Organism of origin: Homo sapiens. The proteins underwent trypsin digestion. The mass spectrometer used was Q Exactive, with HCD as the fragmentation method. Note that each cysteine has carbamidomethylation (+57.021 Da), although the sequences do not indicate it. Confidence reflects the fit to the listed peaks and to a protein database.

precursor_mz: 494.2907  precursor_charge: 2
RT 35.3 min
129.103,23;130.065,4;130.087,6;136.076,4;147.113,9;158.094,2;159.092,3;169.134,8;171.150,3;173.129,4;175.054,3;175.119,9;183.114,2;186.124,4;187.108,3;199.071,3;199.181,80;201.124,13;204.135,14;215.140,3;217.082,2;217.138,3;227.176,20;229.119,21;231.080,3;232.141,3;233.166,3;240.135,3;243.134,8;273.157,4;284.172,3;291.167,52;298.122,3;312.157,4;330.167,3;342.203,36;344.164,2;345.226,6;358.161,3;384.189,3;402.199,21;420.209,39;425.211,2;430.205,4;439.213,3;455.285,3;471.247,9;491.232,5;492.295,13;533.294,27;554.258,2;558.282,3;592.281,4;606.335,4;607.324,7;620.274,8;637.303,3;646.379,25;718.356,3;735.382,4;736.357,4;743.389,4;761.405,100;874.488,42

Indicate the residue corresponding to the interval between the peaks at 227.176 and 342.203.
The gap is 115.027, which matches aspartate (D), residue mass 115.027.

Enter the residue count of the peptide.
It has 9 residues.

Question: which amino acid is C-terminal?
K = lysine.

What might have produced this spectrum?
ILDLIESGK
P(correct): 99%
Other contenders: none in contention

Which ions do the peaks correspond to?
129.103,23 [y1-H2O];130.065,4 [none];130.087,6 [y1-NH3];136.076,4 [none];147.113,9 [y1];158.094,2 [none];159.092,3 [none];169.134,8 [none];171.150,3 [none];173.129,4 [none];175.054,3 [none];175.119,9 [none];183.114,2 [none];186.124,4 [y2-H2O];187.108,3 [y2-NH3];199.071,3 [int(ES-H2O)];199.181,80 [a2];201.124,13 [int(LD-CO)];204.135,14 [y2];215.140,3 [int(IE-CO)];217.082,2 [int(ES)];217.138,3 [none];227.176,20 [b2];229.119,21 [int(LD)];231.080,3 [none];232.141,3 [none];233.166,3 [none];240.135,3 [none];243.134,8 [int(IE)];273.157,4 [y3-H2O];284.172,3 [none];291.167,52 [y3];298.122,3 [none];312.157,4 [int(IES-H2O)];330.167,3 [int(IES)];342.203,36 [b3];344.164,2 [none];345.226,6 [none];358.161,3 [none];384.189,3 [none];402.199,21 [y4-H2O];420.209,39 [y4];425.211,2 [none];430.205,4 [none];439.213,3 [none];455.285,3 [b4];471.247,9 [int(DLIE)];491.232,5 [none];492.295,13 [none];533.294,27 [y5];554.258,2 [none];558.282,3 [none];592.281,4 [none];606.335,4 [none];607.324,7 [none];620.274,8 [none];637.303,3 [none];646.379,25 [y6];718.356,3 [none];735.382,4 [none];736.357,4 [none];743.389,4 [y7-H2O];761.405,100 [y7];874.488,42 [y8]

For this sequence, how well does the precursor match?
Error in ppm: +2.1 (calculated m/z 494.2897).

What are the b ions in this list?
b2, b3 and b4.

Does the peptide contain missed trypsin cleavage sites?
Count: 0.